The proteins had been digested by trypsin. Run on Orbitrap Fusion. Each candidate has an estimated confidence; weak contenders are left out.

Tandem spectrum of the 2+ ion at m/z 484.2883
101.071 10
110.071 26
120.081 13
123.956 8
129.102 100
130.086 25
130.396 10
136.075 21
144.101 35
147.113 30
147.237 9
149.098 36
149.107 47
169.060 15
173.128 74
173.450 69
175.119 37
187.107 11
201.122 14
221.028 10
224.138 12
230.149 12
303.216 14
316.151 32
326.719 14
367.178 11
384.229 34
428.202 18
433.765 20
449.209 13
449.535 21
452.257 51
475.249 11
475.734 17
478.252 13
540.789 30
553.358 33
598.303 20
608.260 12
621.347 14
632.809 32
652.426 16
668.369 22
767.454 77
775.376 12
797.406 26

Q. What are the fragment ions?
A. imm. H = 110.07 | a2 = 173.13 | y1 = 175.12 | b2 = 201.12 | y2 = 303.22 | b3 = 316.15 | y5(2+) = 326.72 | y6(2+) = 384.23 | y7(2+) = 433.77 | y4 = 553.36 | y5 = 652.43 | y6 = 767.45

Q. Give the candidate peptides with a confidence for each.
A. TVDVHIKR
ID confidence: 99%